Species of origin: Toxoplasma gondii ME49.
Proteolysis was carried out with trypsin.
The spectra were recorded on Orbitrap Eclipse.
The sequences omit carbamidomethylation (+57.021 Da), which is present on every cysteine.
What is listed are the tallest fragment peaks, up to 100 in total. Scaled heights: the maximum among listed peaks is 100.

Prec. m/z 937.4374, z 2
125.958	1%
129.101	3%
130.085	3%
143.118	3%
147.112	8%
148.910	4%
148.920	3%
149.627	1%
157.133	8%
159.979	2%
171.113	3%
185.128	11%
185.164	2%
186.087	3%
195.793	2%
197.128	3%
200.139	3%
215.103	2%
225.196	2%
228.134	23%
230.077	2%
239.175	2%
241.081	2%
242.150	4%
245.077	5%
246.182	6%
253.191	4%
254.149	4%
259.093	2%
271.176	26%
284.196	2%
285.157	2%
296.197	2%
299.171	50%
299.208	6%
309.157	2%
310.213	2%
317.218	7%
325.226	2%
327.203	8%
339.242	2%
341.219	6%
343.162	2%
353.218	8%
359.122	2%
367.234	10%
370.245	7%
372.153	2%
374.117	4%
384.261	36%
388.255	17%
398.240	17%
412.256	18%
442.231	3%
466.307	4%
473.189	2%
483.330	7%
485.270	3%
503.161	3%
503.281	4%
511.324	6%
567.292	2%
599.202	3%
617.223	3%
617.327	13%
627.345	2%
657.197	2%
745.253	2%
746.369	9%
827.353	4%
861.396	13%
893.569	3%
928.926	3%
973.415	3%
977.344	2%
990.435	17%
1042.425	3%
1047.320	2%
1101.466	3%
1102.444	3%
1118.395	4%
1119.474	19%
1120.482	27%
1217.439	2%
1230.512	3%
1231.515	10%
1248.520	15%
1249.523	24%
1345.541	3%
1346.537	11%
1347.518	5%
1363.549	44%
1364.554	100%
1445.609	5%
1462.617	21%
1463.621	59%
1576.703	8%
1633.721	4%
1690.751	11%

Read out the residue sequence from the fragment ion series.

Precursor at m/z 937.4374 and 2+, hence neutral mass 1872.860 Da.

y-ion series, C-terminus onward, starting at 19.018 (water plus a proton):
y1 147.112: +128.094 = K
y2 246.182: +99.070 = V
y3 317.218: +71.036 = A
y4 388.255: +71.037 = A
y5 503.281: +115.026 = D
y6 617.327: +114.046 = N
y7 746.369: +129.042 = E
y8 861.396: +115.027 = D
y9 990.435: +129.039 = E
y10 1119.474: +129.039 = E
y11 1248.520: +129.046 = E
y12 1363.549: +115.029 = D
y13 1462.617: +99.068 = V
Remaining mass between the last y ion and MH+: 411.25 = a gap, left open

Series: b; read from: N-terminus; start: a proton (1.007):
b2 185.128: +184.121 = a gap, perhaps A + L/I
b3 242.150: +57.022 = G
b4 299.171: +57.021 = G
b5 412.256: +113.085 = L/I
b6 511.324: +99.068 = V

Combined: {184.121}GGLVDEEEDENDAAVK. These steps give only the mass of each gap. L stands for leucine or isoleucine, which have the same mass.

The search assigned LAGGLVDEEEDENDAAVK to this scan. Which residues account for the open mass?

LA weighs 184.121, for the gap of 184.121.
Whole peptide: calculated 1872.859 Da, measured 1872.860.

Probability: 0.99
Ion assignments:
m/z 129.101: y1-H2O
m/z 130.085: y1-NH3
m/z 147.112: y1
m/z 157.133: a2
m/z 185.128: b2
m/z 186.087: AGG internal
m/z 228.134: GGL internal
m/z 242.150: b3
m/z 246.182: y2
m/z 271.176: a4
m/z 299.171: b4
m/z 299.208: y3-H2O
m/z 317.218: y3
m/z 327.203: GGLV internal
m/z 359.122: DEN internal
m/z 370.245: y4-H2O
m/z 372.153: NDAA internal
m/z 374.117: DEE internal
m/z 384.261: a5
m/z 388.255: y4
m/z 412.256: b5
m/z 473.189: VDEE internal
m/z 483.330: a6
m/z 485.270: y5-H2O
m/z 503.161: DEEE internal
m/z 503.281: y5
m/z 511.324: b6
m/z 617.327: y6
m/z 746.369: y7
m/z 861.396: y8
m/z 928.926: p-NH3^2
m/z 973.415: y9-NH3
m/z 990.435: y9
m/z 1101.466: y10-H2O
m/z 1102.444: y10-NH3
m/z 1119.474: y10
m/z 1230.512: y11-H2O
m/z 1248.520: y11
m/z 1345.541: y12-H2O
m/z 1363.549: y12
m/z 1462.617: y13